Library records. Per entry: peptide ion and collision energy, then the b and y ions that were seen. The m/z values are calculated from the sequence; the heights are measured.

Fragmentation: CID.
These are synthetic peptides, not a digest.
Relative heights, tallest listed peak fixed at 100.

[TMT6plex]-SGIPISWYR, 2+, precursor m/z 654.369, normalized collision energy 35
pk 317.202 10.00 b1,
pk 338.182 2.00 y2,
pk 374.224 36.01 b2,
pk 487.308 81.98 b3,
pk 524.262 4.00 y3,
pk 584.361 5.00 b4,
pk 611.294 9.00 y4,
pk 697.445 28.00 b5,
pk 724.378 3.00 y5,
pk 784.477 26.00 b6,
pk 821.430 100.00 y6,
pk 934.515 6.00 y7,
pk 970.556 18.01 b7,
pk 991.536 18.99 y8,
pk 1133.619 16.00 b8

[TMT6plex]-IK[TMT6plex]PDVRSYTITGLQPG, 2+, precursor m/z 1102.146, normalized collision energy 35
pk 343.254 1.00 b1,
pk 646.354 2.00 y12(2+),
pk 700.512 16.00 b2,
pk 759.956 2.00 b9(2+),
pk 786.436 2.00 y8,
pk 797.565 1.00 b3,
pk 816.498 4.00 b10(2+),
pk 867.022 3.00 b11(2+),
pk 895.532 11.00 b12(2+),
pk 912.592 64.01 b4,
pk 931.023 4.00 y15(2+),
pk 952.074 23.00 b13(2+),
pk 1011.660 1.00 b5,
pk 1016.104 100.00 b14(2+),
pk 1064.630 2.00 b15(2+),
pk 1167.761 2.00 b6,
pk 1192.632 2.00 y11,
pk 1291.700 50.00 y12,
pk 1503.780 9.00 y14,
pk 1631.989 2.00 b10,
pk 1861.038 2.00 y15,
pk 1903.142 2.00 b13

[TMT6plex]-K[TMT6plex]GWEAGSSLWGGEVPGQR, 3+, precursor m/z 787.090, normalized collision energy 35
pk 294.218 1.00 b1(2+),
pk 322.728 1.00 b2(2+),
pk 360.199 1.00 y3,
pk 415.768 6.00 b3(2+),
pk 457.252 43.99 y4,
pk 480.289 36.01 b4(2+),
pk 493.246 2.00 y9(2+),
pk 515.808 15.00 b5(2+),
pk 544.319 18.01 b6(2+),
pk 556.320 35.01 y5,
pk 587.428 26.00 b1,
pk 631.351 60.99 b8(2+),
pk 644.450 2.00 b2,
pk 665.331 7.00 y13(2+),
pk 685.363 5.00 y6,
pk 687.893 100.00 b9(2+),
pk 700.849 1.00 y14(2+),
pk 742.384 23.00 y7,
pk 765.371 4.00 y15(2+),
pk 799.406 66.02 y8,
pk 809.443 32.01 b11(2+),
pk 830.529 3.00 b3,
pk 837.954 18.99 b12(2+),
pk 902.475 99.02 b13(2+),
pk 952.009 66.99 b14(2+),
pk 959.571 8.00 b4,
pk 985.485 66.02 y9,
pk 1000.536 2.00 b15(2+),
pk 1029.047 2.00 b16(2+),
pk 1030.609 5.00 b5,
pk 1087.630 3.00 b6,
pk 1093.076 6.00 b17(2+),
pk 1098.569 10.00 y10,
pk 1174.662 3.00 b7,
pk 1185.601 9.00 y11,
pk 1261.694 4.00 b8,
pk 1272.633 3.00 y12,
pk 1329.655 6.00 y13,
pk 1374.778 8.00 b9,
pk 1400.692 6.00 y14,
pk 1529.734 1.00 y15

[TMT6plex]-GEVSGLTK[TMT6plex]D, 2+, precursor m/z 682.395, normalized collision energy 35
pk 287.192 13.00 b1,
pk 416.234 83.98 b2,
pk 474.782 2.00 y7(2+),
pk 491.303 23.00 y2,
pk 515.303 46.00 b3,
pk 539.303 1.00 y8(2+),
pk 592.350 42.99 y3,
pk 602.335 79.98 b4,
pk 615.877 100.00 b8(2+),
pk 659.356 27.00 b5,
pk 705.434 12.00 y4,
pk 762.456 39.99 y5,
pk 772.440 36.01 b6,
pk 849.488 77.00 y6,
pk 873.488 22.00 b7,
pk 948.556 52.00 y7,
pk 1077.599 9.00 y8

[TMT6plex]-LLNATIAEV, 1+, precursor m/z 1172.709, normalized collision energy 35
pk 343.254 4.00 b1,
pk 456.338 12.00 b2,
pk 570.381 26.00 b3,
pk 641.418 32.01 b4,
pk 742.466 68.02 b5,
pk 830.462 1.00 y8,
pk 855.550 85.99 b6,
pk 926.587 83.98 b7,
pk 1055.630 100.00 b8

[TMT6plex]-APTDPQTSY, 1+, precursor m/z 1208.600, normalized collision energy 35
pk 499.308 2.00 b3,
pk 595.272 4.00 y5,
pk 614.335 100.00 b4,
pk 710.299 2.00 y6,
pk 711.387 2.00 b5,
pk 839.446 3.00 b6,
pk 908.400 9.00 y8,
pk 940.494 2.00 b7,
pk 1027.526 3.00 b8

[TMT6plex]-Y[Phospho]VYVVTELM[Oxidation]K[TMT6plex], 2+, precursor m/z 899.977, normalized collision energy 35
pk 376.276 66.02 y1,
pk 433.746 2.00 y5(2+),
pk 473.200 50.00 b1,
pk 523.311 11.00 y2,
pk 532.815 2.00 y7(2+),
pk 572.268 100.00 b2,
pk 636.395 31.01 y3,
pk 663.881 5.00 y9(2+),
pk 735.332 40.99 b3,
pk 765.438 17.00 y4,
pk 834.400 83.01 b4,
pk 866.485 71.00 y5,
pk 933.468 77.98 b5,
pk 965.554 45.00 y6,
pk 1034.516 4.00 b6,
pk 1064.622 24.00 y7,
pk 1163.559 42.99 b7,
pk 1227.686 26.00 y8,
pk 1276.643 27.00 b8,
pk 1326.754 13.00 y9,
pk 1423.678 10.00 b9

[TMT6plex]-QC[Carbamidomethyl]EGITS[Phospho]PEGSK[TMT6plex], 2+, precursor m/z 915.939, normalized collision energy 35
pk 358.229 7.00 b1,
pk 376.276 18.99 y1,
pk 457.215 2.00 y6(2+),
pk 463.308 6.00 y2,
pk 507.739 2.00 y7(2+),
pk 518.259 5.00 b2,
pk 520.329 23.00 y3,
pk 592.792 1.00 y9(2+),
pk 647.302 72.02 b3,
pk 649.372 7.00 y4,
pk 657.313 3.00 y10(2+),
pk 704.323 7.00 b4,
pk 737.328 3.00 y11(2+),
pk 746.425 100.00 y5,
pk 817.408 27.00 b5,
pk 1014.471 5.00 y7,
pk 1085.454 2.00 b7,
pk 1127.555 2.00 y8,
pk 1184.576 7.00 y9,
pk 1311.549 7.00 b9,
pk 1313.619 2.00 y10,
pk 1368.570 3.00 b10,
pk 1455.602 4.00 b11,
pk 1473.649 2.00 y11

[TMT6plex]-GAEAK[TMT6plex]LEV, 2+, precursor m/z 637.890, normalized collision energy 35
pk 287.192 3.00 b1,
pk 358.229 3.00 b2,
pk 458.287 20.00 b5(2+),
pk 459.279 4.00 y6(2+),
pk 487.271 16.00 b3,
pk 514.829 17.00 b6(2+),
pk 558.308 5.00 b4,
pk 579.350 100.00 b7(2+),
pk 717.471 4.00 y4,
pk 788.508 12.00 y5,
pk 917.551 4.00 y6,
pk 988.588 2.00 y7

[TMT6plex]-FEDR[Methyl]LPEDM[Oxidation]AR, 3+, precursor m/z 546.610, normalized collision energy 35
pk 175.119 1.00 y1,
pk 246.156 1.00 y2,
pk 254.613 2.00 y4(2+),
pk 367.661 9.00 y6(2+),
pk 377.239 4.00 b1,
pk 393.191 27.00 y3,
pk 396.216 22.00 b4(2+),
pk 424.203 3.00 y7(2+),
pk 452.758 8.00 b5(2+),
pk 501.285 8.00 b6(2+),
pk 506.281 32.01 b2,
pk 508.218 8.00 y4,
pk 509.261 40.99 y8(2+),
pk 565.806 9.00 b7(2+),
pk 566.774 38.99 y9(2+),
pk 621.308 24.00 b3,
pk 623.319 100.00 b8(2+),
pk 631.296 1.00 y10(2+),
pk 637.261 1.00 y5,
pk 696.837 6.00 b9(2+),
pk 732.356 8.00 b10(2+),
pk 734.314 9.00 y6,
pk 847.398 5.00 y7

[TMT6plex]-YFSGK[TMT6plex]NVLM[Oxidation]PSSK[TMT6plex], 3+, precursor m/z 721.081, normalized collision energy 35
pk 578.332 12.50 b6(2+),
pk 627.866 50.00 b7(2+),
pk 647.393 87.50 y4,
pk 684.355 100.00 b4,
pk 757.926 100.00 b9(2+),
pk 794.428 12.50 y5

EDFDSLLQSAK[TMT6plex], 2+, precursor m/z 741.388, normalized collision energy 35
pk 376.276 98.19 y1,
pk 388.247 7.28 y5(2+),
pk 444.789 3.64 y6(2+),
pk 447.313 63.62 y2,
pk 507.172 5.45 b4,
pk 534.345 100.00 y3,
pk 594.204 5.45 b5,
pk 619.353 18.18 y9(2+),
pk 662.403 98.19 y4,
pk 676.867 10.91 y10(2+),
pk 707.288 27.27 b6,
pk 775.488 65.48 y5,
pk 820.372 50.93 b7,
pk 888.572 9.09 y6,
pk 948.431 43.63 b8,
pk 975.604 10.91 y7,
pk 1035.463 25.46 b9,
pk 1090.631 9.09 y8,
pk 1106.500 25.46 b10

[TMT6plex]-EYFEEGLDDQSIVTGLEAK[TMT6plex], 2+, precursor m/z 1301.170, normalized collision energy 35
pk 376.276 8.00 y1,
pk 447.313 24.00 y2,
pk 522.276 20.00 b2,
pk 576.355 17.00 y3,
pk 669.345 26.00 b3,
pk 689.440 8.00 y4,
pk 746.461 38.99 y5,
pk 798.387 54.98 b4,
pk 847.509 66.02 y6,
pk 927.430 66.99 b5,
pk 946.577 60.99 y7,
pk 984.451 35.01 b6,
pk 1040.536 2.00 y17(2+),
pk 1059.661 17.00 y8,
pk 1097.535 36.01 b7,
pk 1146.693 37.99 y9,
pk 1212.562 100.00 b8,
pk 1274.752 87.01 y10,
pk 1327.589 91.99 b9,
pk 1389.779 68.99 y11,
pk 1455.648 22.00 b10,
pk 1504.806 27.00 y12,
pk 1542.680 17.00 b11,
pk 1617.890 8.00 y13,
pk 1655.764 25.00 b12,
pk 1674.911 40.99 y14,
pk 1754.832 30.00 b13,
pk 1803.954 18.01 y15,
pk 1855.880 6.00 b14,
pk 1912.901 5.00 b15,
pk 1932.996 8.00 y16